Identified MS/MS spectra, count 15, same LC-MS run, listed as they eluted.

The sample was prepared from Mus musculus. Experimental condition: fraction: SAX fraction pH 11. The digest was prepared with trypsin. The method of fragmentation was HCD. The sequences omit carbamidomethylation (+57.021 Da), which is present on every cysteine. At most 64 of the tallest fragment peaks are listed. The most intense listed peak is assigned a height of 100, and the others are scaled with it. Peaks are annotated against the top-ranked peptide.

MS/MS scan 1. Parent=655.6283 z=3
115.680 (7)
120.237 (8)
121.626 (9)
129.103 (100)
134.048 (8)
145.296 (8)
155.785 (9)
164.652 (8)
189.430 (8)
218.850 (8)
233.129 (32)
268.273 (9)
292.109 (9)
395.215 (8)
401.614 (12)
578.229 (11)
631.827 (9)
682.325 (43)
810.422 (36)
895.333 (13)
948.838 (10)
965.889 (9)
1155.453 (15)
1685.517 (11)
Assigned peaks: 129.103 -> y1-H2O | 395.215 -> b3 | 578.229 -> y9++ | 682.325 -> b6 | 810.422 -> b7 | 895.333 -> y7 | 1155.453 -> y9
Putative peptide: RTHTGEKPYECNQCGK
How sure: strong, 90%

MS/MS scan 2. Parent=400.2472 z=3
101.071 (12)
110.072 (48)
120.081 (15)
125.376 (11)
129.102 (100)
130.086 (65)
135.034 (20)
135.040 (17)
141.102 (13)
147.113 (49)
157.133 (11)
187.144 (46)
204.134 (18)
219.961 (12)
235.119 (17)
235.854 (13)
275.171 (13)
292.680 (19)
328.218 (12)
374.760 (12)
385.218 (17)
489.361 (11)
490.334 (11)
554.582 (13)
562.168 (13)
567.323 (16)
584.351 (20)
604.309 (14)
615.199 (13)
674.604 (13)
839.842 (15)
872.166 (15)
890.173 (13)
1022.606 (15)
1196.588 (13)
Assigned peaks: 101.071 -> Imm-Q | 129.102 -> y1-H2O | 130.086 -> y1-NH3 | 147.113 -> y1 | 204.134 -> y2 | 275.171 -> y3 | 292.680 -> b5++ | 385.218 -> y4-H2O | 567.323 -> b5-NH3 | 584.351 -> b5
Putative peptide: KRALDVIQAGK
How sure: strong, 90%

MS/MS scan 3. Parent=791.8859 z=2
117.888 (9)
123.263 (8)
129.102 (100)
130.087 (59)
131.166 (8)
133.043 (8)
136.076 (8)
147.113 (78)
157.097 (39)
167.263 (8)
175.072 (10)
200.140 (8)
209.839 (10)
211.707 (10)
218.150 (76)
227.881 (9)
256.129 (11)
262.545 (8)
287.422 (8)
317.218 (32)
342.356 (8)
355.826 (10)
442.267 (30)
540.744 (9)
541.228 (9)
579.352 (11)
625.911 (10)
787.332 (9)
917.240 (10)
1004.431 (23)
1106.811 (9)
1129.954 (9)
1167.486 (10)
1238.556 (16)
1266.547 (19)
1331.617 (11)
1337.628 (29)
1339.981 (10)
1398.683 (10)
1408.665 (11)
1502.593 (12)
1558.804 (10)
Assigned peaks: 129.102 -> y1-H2O | 130.087 -> y1-NH3 | 133.043 -> Imm-C(cam) | 136.076 -> Imm-Y | 147.113 -> y1 | 175.072 -> b2 | 200.140 -> y2-H2O | 218.150 -> y2 | 256.129 -> b3-H2O | 317.218 -> y3 | 579.352 -> y5 | 1004.431 -> b9 | 1167.486 -> b10 | 1238.556 -> a11 | 1266.547 -> b11
Putative peptide: SSVCQNGRDYVVAK
How sure: strong, 90%

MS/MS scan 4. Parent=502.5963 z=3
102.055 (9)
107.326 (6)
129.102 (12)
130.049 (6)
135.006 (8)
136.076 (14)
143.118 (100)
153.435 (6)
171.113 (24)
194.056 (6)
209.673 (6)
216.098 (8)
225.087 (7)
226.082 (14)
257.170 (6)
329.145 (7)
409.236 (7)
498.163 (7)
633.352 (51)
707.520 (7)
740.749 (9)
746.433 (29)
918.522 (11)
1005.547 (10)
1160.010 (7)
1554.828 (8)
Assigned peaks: 102.055 -> Imm-E | 129.102 -> y1-H2O | 143.118 -> a2 | 171.113 -> b2 | 409.236 -> y7++ | 633.352 -> y5 | 746.433 -> y6 | 918.522 -> y8 | 1005.547 -> y9
Putative peptide: AVENSSTAIGIRCK
How sure: strong, 90%

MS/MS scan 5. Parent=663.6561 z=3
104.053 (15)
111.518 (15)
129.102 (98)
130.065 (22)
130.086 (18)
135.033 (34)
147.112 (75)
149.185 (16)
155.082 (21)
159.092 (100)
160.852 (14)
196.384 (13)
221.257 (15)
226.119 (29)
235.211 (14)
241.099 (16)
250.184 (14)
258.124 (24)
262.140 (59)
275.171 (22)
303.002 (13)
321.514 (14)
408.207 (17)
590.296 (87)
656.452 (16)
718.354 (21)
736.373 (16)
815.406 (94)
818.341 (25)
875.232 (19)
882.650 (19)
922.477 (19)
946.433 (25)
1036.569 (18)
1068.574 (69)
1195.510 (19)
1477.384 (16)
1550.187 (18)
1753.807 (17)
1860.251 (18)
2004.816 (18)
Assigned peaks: 104.053 -> Imm-M | 129.102 -> y1-H2O | 130.086 -> y1-NH3 | 147.112 -> y1 | 226.119 -> int PGA | 275.171 -> y3 | 408.207 -> y9++ | 590.296 -> y6 | 718.354 -> y8 | 815.406 -> y9 | 946.433 -> b8 | 1753.807 -> b17-H2O
Putative peptide: KMTARDQDVEPGAPSMGAK
How sure: strong, 90%

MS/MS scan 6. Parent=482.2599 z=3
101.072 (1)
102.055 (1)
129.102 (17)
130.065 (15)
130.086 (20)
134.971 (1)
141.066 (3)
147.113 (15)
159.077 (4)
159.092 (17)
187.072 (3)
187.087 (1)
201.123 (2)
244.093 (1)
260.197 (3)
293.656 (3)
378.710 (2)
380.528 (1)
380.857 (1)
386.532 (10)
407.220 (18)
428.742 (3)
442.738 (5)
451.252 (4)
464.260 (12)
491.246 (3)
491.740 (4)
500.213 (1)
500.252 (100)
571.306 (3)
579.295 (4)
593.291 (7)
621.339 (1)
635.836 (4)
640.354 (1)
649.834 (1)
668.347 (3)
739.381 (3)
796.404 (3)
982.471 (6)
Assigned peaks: 101.072 -> Imm-Q | 102.055 -> Imm-E | 129.102 -> y1-H2O | 130.086 -> y1-NH3 | 147.113 -> y1 | 159.077 -> a2 | 159.092 -> Imm-W | 187.072 -> b2 | 244.093 -> int QD | 260.197 -> y2 | 293.656 -> b5++ | 378.710 -> b7++ | 442.738 -> b8++ | 491.246 -> b9-H2O++ | 491.740 -> b9-NH3++ | 500.252 -> b9++ | 593.291 -> b10++ | 621.339 -> y10-NH3++ | 649.834 -> b11++ | 668.347 -> b6-NH3 | 739.381 -> b7-NH3 | 982.471 -> b9-NH3
Putative peptide: GESRRVAQDWLK
How sure: very strong, 99%

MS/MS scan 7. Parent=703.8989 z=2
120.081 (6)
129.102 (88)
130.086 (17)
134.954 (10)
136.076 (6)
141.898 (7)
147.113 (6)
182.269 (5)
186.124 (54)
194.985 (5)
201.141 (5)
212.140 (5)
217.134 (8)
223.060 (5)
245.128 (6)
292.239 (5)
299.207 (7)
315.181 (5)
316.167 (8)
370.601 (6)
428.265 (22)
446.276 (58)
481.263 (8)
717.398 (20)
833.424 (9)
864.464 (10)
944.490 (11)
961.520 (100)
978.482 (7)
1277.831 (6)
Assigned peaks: 120.081 -> Imm-F | 129.102 -> y1-H2O | 130.086 -> y1-NH3 | 147.113 -> y1 | 186.124 -> int GK | 217.134 -> int FP-CO | 245.128 -> int FP | 299.207 -> b3 | 316.167 -> int PFA | 428.265 -> b4-H2O | 446.276 -> b4 | 481.263 -> y9++ | 717.398 -> y7 | 864.464 -> y8 | 944.490 -> y9-NH3 | 961.520 -> y9
Putative peptide: IGKFPFAANSRAK
How sure: strong, 90%

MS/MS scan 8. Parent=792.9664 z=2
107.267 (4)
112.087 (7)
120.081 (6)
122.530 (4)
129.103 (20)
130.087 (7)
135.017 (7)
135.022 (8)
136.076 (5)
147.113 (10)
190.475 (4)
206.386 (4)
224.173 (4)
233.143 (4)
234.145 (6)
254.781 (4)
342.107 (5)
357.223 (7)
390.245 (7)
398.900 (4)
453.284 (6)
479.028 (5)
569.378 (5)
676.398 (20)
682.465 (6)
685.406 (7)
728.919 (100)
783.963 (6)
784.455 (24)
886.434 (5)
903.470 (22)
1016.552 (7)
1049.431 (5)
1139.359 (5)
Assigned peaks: 112.087 -> Imm-R-NH3 | 129.103 -> y1-H2O | 130.087 -> y1-NH3 | 147.113 -> y1 | 234.145 -> y2 | 357.223 -> b3 | 390.245 -> y3 | 453.284 -> b4-NH3 | 569.378 -> b5 | 676.398 -> b12++ | 682.465 -> b6 | 783.963 -> precursor-H2O++ | 784.455 -> precursor-NH3++ | 886.434 -> y8-NH3 | 903.470 -> y8 | 1016.552 -> y9
Putative peptide: VTRLVLPGMVERSK
How sure: strong, 90%

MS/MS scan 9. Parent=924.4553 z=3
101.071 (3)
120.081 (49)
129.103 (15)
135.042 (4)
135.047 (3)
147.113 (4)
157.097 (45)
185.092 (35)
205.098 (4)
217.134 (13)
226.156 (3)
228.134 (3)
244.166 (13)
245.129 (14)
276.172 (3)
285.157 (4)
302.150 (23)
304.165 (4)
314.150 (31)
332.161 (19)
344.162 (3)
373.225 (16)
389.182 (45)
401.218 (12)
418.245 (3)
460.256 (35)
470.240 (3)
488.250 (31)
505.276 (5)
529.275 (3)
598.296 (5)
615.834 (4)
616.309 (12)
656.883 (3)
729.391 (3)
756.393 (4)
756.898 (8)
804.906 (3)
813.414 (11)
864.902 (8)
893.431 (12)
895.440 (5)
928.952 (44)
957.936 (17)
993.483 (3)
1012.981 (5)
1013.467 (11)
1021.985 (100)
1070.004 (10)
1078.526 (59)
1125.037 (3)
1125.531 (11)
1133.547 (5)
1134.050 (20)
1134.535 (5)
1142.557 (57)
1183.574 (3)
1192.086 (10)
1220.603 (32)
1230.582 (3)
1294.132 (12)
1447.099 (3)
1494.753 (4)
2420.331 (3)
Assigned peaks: 101.071 -> Imm-Q | 120.081 -> Imm-F | 129.103 -> y1-H2O | 147.113 -> y1 | 157.097 -> a2 | 185.092 -> b2 | 205.098 -> int FG | 217.134 -> int PF-CO | 226.156 -> y2-H2O | 228.134 -> int VQ | 244.166 -> y2 | 245.129 -> int PF | 285.157 -> int GVQ | 302.150 -> int PFG | 304.165 -> a3 | 314.150 -> b3-H2O | 332.161 -> b3 | 389.182 -> b4 | 401.218 -> int PFGV | 460.256 -> a5 | 470.240 -> b5-H2O | 488.250 -> b5 | 529.275 -> int PFGVQ | 598.296 -> b6-H2O | 616.309 -> b6 | 729.391 -> b7 | 756.393 -> y14++ | 804.906 -> y15-NH3++ | 813.414 -> y15++ | 893.431 -> y16++ | 895.440 -> y25+++ | 928.952 -> y17++ | 993.483 -> y18++ | 1012.981 -> y19-H2O++ | 1013.467 -> y19-NH3++ | 1021.985 -> y19++ | 1070.004 -> y20-NH3++ | 1078.526 -> y20++ | 1133.547 -> y21-H2O++ | 1134.050 -> y21-NH3++ | 1142.557 -> y21++ | 1183.574 -> y22-NH3++ | 1192.086 -> y22++ | 1220.603 -> y23++ | 1294.132 -> y24++ | 1494.753 -> y14-NH3
Putative peptide: SPFGVQIGEACNPNACRASGRGLQPK
How sure: very strong, 99%

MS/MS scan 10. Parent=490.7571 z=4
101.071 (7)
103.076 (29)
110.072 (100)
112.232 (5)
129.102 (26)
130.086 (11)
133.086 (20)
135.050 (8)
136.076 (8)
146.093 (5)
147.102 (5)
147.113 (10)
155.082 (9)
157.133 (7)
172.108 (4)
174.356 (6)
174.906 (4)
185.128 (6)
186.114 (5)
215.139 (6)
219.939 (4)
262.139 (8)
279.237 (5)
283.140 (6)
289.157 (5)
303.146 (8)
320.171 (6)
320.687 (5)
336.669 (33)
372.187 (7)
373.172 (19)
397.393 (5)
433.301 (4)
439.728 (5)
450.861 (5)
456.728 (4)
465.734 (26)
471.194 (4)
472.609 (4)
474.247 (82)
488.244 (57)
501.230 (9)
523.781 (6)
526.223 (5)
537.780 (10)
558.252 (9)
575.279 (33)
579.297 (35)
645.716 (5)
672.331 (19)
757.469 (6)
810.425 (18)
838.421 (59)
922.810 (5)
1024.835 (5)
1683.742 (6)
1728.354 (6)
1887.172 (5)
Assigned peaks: 101.071 -> Imm-Q | 110.072 -> Imm-H | 129.102 -> y1-H2O | 130.086 -> y1-NH3 | 136.076 -> Imm-Y | 147.113 -> y1 | 155.082 -> int PG | 215.139 -> int TI | 262.139 -> y2 | 283.140 -> int PGQ | 303.146 -> b2-NH3 | 320.171 -> b2 | 336.669 -> y6++ | 372.187 -> y3-H2O | 373.172 -> y3-NH3 | 488.244 -> b8++ | 501.230 -> y4-NH3 | 526.223 -> int PGQQD | 537.780 -> b9++ | 558.252 -> y5-NH3 | 575.279 -> y5 | 579.297 -> b10-H2O++ | 672.331 -> y6 | 810.425 -> a7 | 838.421 -> b7
Putative peptide: YRFLSNGHVTIPGQQDK
How sure: very strong, 99%

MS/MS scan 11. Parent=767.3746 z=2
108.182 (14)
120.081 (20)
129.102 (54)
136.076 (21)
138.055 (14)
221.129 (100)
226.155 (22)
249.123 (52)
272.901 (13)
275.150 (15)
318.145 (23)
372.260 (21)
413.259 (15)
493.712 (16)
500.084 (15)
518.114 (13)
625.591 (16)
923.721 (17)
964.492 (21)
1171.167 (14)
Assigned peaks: 120.081 -> Imm-F | 129.102 -> y1-H2O | 136.076 -> Imm-Y | 221.129 -> a2 | 226.155 -> int PK | 249.123 -> b2 | 318.145 -> b3-H2O | 372.260 -> y3 | 964.492 -> y8
Putative peptide: TFSYAGFEMQPKK
How sure: strong, 90%

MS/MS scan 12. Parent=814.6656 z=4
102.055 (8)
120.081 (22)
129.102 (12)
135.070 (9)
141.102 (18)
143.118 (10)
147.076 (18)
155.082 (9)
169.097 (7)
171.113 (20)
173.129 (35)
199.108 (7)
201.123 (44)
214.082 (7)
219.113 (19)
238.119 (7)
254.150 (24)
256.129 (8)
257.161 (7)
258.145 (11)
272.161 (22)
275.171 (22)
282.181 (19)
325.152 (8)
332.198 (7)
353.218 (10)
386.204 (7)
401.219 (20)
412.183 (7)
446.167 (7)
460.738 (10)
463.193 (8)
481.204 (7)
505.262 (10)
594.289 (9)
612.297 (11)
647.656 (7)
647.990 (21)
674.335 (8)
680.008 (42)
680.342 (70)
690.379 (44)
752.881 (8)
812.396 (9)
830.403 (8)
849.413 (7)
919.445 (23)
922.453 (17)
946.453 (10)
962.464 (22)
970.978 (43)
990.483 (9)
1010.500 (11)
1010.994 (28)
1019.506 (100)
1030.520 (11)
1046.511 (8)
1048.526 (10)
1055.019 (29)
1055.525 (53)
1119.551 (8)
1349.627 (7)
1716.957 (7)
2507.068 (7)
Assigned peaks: 102.055 -> Imm-E | 120.081 -> Imm-F | 129.102 -> y1-H2O | 141.102 -> int AP-CO | 143.118 -> int AV-CO | 147.076 -> a2 | 155.082 -> int GP | 169.097 -> int AP | 171.113 -> int AV | 173.129 -> int SL-CO | 199.108 -> int PT | 201.123 -> int SL | 214.082 -> b3-H2O | 219.113 -> int FA | 238.119 -> int GPT-H2O | 254.150 -> int AVT-H2O | 256.129 -> int GPT | 257.161 -> y2-H2O | 258.145 -> y2-NH3 | 272.161 -> int AVT | 275.171 -> y2 | 332.198 -> int LFA | 386.204 -> y3-H2O | 412.183 -> b5-H2O | 505.262 -> y4 | 612.297 -> b7-H2O | 647.656 -> y19+++ | 680.008 -> y20+++ | 680.342 -> y20+++ 13C | 690.379 -> y6 | 830.403 -> b9-H2O | 849.413 -> y16-H2O++ | 919.445 -> y9 | 922.453 -> y18++ | 962.464 -> y19-NH3++ | 970.978 -> y19++ | 990.483 -> y10 | 1010.500 -> y20-H2O++ | 1010.994 -> y20-NH3++ | 1019.506 -> y20++ | 1030.520 -> b11-H2O | 1046.511 -> y21-NH3++ | 1048.526 -> b11 | 1055.019 -> y21++ | 1055.525 -> y21++ 13C
Putative peptide: SSGPTSLFAVTVAPPGARQGQQQAGGDGKTEQK
How sure: strong, 90%

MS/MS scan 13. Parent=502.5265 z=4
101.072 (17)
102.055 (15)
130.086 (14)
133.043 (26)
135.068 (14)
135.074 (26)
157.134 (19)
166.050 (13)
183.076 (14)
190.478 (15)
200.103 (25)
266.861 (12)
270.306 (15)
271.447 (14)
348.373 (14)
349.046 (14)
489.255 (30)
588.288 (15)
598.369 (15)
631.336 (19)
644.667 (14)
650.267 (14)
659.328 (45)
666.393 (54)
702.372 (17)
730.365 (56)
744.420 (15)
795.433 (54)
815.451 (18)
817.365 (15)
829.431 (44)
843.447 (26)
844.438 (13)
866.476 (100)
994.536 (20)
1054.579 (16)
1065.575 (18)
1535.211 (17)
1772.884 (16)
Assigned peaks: 101.072 -> Imm-Q | 102.055 -> Imm-E | 130.086 -> y1-NH3 | 133.043 -> Imm-C(cam) | 489.255 -> y8-NH3++ | 598.369 -> b6 | 666.393 -> y5 | 795.433 -> y6 | 829.431 -> b8 | 866.476 -> y7 | 994.536 -> y8 | 1065.575 -> y9
Putative peptide: VATRGLCAIAQAESLRYK
How sure: strong, 90%

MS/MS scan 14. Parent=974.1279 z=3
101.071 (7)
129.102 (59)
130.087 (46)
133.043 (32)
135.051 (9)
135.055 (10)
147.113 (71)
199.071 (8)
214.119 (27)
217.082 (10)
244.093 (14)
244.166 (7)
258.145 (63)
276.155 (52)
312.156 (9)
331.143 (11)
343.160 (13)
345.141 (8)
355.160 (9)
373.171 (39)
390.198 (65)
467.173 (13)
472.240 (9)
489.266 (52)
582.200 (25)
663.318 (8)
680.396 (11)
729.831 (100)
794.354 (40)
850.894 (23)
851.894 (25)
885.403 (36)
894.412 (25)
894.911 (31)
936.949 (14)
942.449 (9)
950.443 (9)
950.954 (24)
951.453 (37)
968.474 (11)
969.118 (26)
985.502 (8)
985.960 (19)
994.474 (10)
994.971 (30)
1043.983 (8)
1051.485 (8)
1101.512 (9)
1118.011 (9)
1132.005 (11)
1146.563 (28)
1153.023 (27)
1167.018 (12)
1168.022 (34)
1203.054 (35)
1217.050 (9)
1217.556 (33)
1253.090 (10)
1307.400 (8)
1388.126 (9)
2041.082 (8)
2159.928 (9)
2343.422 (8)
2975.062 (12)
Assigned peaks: 101.071 -> Imm-Q | 129.102 -> y1-H2O | 130.087 -> y1-NH3 | 133.043 -> Imm-C(cam) | 147.113 -> y1 | 199.071 -> int TD-H2O | 214.119 -> int VN | 217.082 -> int TD | 244.093 -> int NE | 258.145 -> y2-H2O | 276.155 -> y2 | 331.143 -> int MQA | 343.160 -> int VNE | 373.171 -> y3-NH3 | 390.198 -> y3 | 472.240 -> y4-NH3 | 489.266 -> y4 | 663.318 -> b12-H2O++ | 729.831 -> b13++ | 794.354 -> b14++ | 850.894 -> b15++ | 885.403 -> b16-H2O++ | 894.412 -> b16++ | 894.911 -> b16++ 13C | 942.449 -> b17-NH3++ | 950.954 -> b17++ | 951.453 -> b17++ 13C | 968.474 -> b9-NH3 | 985.502 -> b9 | 985.960 -> b18-NH3++ | 994.474 -> b18++ | 1051.485 -> b19++ | 1167.018 -> b21++
Putative peptide: [+42.0106]-AGRTMQAARCPTDELSLSNCAVVNEK
How sure: very strong, 99%

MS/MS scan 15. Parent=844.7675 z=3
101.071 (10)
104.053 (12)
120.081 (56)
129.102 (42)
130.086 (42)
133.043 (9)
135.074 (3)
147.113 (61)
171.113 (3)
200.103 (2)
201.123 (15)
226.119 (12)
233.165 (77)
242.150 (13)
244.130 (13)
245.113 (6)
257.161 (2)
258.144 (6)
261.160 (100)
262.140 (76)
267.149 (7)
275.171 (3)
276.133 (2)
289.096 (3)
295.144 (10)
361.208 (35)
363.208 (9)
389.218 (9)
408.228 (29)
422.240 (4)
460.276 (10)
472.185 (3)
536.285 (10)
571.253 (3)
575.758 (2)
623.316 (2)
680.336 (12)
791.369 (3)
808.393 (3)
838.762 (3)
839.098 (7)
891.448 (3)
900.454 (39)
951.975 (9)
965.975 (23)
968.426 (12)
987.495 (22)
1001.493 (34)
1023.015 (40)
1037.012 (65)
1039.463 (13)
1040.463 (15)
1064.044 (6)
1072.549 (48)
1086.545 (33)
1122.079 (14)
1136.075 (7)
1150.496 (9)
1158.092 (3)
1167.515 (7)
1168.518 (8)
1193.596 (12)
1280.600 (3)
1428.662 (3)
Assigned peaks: 101.071 -> Imm-Q | 104.053 -> Imm-M | 129.102 -> y1-H2O | 130.086 -> y1-NH3 | 133.043 -> Imm-C(cam) | 147.113 -> y1 | 171.113 -> int VA | 200.103 -> int AQ | 201.123 -> a2 | 242.150 -> int QL | 244.130 -> y2-H2O | 245.113 -> y2-NH3 | 262.140 -> y2 | 289.096 -> int CGA | 361.208 -> y3 | 460.276 -> y4 | 472.185 -> b4-H2O | 536.285 -> b9++ | 571.253 -> b5-H2O | 838.762 -> precursor-H2O+++ | 839.098 -> precursor-NH3+++ | 891.448 -> b17-H2O++ | 900.454 -> b17++ | 965.975 -> b18++ | 1001.493 -> b19++ | 1037.012 -> b20++ | 1086.545 -> b21++ | 1136.075 -> b22++ | 1193.596 -> b23++
Putative peptide: EVCTVVARRAAQLCGAGMAAVVDK
How sure: strong, 90%